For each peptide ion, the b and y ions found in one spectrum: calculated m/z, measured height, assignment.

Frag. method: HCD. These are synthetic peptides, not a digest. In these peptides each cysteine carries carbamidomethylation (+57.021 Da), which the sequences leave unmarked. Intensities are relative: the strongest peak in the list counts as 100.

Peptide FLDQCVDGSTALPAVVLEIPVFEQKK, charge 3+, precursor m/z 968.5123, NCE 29
147.113 12 y1
261.160 24 b2
376.187 18 b3
403.266 6 y3
438.253 6 y7^2
504.245 11 b4
664.276 9 b5
679.377 7 y5
798.972 17 y14^2
875.499 100 y7
988.583 26 y8
1071.096 10 y20^2
1117.625 35 y9
1120.630 7 y21^2
1194.510 10 b11
1230.709 30 y10
1307.594 18 b12
1329.778 19 y11
1596.936 18 y14

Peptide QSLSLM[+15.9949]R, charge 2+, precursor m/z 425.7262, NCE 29
175.119 22 y1
216.098 9 b2
261.639 6 y4^2
318.181 5 y5^2
322.154 32 y2
329.182 1 b3
435.238 35 y3
522.270 100 y4
635.354 38 y5
722.387 18 y6

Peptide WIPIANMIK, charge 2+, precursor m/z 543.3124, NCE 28
147.113 3 y1
260.197 1 y2
300.171 15 b2
393.731 61 y7^2
397.223 4 b3
450.273 1 y8^2
505.280 1 y4
576.317 7 y5
689.401 4 y6
786.454 100 y7
899.538 1 y8

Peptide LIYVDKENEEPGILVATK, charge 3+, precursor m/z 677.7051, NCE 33
147.113 35 y1
227.175 84 b2
248.160 36 y2
319.198 62 y3
390.239 16 b3
399.758 38 y8^2
418.266 37 y4
531.350 33 y5
552.782 6 b9^2
644.434 8 y6
694.341 11 b12^2
701.456 15 y7
714.391 16 y13^2
771.904 24 y14^2
798.508 100 y8
821.438 16 y15^2
902.970 56 y16^2
927.551 13 y9
1170.636 10 y11
1299.679 13 y12